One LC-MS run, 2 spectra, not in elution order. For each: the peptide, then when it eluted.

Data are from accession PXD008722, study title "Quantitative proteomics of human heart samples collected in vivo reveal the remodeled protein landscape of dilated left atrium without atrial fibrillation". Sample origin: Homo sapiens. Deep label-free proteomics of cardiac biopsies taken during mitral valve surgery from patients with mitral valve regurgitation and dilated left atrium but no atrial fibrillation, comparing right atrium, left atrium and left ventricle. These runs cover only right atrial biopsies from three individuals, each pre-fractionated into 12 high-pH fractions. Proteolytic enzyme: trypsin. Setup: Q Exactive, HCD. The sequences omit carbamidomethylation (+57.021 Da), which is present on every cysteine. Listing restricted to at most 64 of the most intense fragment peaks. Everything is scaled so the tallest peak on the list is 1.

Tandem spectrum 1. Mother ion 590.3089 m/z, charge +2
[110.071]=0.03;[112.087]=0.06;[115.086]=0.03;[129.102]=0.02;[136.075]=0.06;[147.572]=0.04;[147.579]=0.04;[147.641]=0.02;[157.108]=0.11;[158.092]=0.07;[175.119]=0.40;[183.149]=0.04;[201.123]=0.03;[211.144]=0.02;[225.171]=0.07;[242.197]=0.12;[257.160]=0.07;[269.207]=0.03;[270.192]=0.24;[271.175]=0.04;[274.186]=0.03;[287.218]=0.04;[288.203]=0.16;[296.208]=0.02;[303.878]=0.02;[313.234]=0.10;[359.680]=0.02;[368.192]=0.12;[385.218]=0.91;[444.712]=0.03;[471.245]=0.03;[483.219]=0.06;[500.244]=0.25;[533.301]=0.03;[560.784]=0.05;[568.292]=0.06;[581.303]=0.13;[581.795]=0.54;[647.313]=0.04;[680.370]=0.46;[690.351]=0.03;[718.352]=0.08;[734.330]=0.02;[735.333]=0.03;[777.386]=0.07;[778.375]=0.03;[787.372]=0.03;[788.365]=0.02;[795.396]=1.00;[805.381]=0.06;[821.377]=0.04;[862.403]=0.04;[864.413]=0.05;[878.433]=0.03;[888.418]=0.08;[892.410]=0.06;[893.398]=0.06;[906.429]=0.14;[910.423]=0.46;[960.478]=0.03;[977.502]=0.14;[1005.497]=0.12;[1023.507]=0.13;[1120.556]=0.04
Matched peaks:
mz,ion
175.119,y1+ +R
274.186,y2+ +V
533.301,y5+ +AST
680.370,y6+ +F
795.396,y7+ +D
910.423,y8+ +N(deam)
1023.507,y9+ +L
270.192,b2+ +RL
385.218,b3+ +N(deam)
500.244,b4+ +D
647.313,b5+ +F
718.352,b6+ +A
359.680,b6++
805.381,b7+ +S
906.429,b8+ +T
1005.497,b9+ +V
157.108,y1-H2O+
158.092,y1-NH3+
257.160,y2-NH3+
777.386,y7-H2O+
778.375,y7-NH3+
892.410,y8-H2O+
893.398,y8-NH3+
368.192,b3-NH3+
483.219,b4-NH3+
787.372,b7-H2O+
888.418,b8-H2O+
444.712,b8-H2O++
242.197,a2+
690.351,a6+
878.433,a8+
977.502,a9+
581.303,precursor-H2O++
581.795,precursor-NH3++
201.123,int TV
112.087,imm(R-NH3)
Candidate: RLN(deam)DFASTVR
Confidence in the match: near certain, 99%
RT (min): 24.8

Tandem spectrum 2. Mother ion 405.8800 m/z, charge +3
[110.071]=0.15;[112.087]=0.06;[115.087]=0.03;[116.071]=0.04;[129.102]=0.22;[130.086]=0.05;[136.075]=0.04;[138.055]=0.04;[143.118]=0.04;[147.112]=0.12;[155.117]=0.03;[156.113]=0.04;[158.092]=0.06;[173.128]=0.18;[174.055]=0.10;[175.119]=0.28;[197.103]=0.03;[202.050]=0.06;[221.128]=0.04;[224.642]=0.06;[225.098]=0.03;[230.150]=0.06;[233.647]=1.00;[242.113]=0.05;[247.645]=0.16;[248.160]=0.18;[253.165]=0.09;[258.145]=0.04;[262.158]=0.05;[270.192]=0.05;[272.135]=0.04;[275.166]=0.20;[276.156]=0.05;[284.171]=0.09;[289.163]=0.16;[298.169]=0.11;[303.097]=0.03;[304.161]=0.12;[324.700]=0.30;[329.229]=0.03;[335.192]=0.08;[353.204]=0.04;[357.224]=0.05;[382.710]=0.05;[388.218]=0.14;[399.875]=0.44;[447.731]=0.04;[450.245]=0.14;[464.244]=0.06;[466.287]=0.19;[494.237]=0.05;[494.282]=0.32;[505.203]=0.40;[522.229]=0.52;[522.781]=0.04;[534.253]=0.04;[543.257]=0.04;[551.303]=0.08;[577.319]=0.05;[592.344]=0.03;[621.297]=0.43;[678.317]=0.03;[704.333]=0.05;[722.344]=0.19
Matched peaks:
mz,ion
175.119,y1+ +R
304.161,y2+ +E
522.229,y3+ +W(diox)
621.297,y4+ +V
722.344,y5+ +T
270.192,b2+ +LR
357.224,b3+ +S
494.282,b4+ +H
247.645,b4++
298.169,b5++ +T
158.092,y1-NH3+
505.203,y3-NH3+
704.333,y5-H2O+
543.257,y8-NH3++
253.165,b2-NH3+
577.319,b5-H2O+
289.163,b5-H2O++
447.731,b7-H2O++
329.229,a3+
466.287,a4+
399.875,precursor-H2O+++
197.103,int SH-CO
225.098,int SH
110.071,imm(H)
112.087,imm(R-NH3)
Candidate: LRSHTVW(diox)ER
Confidence in the match: very likely, 90%
RT (min): 11.0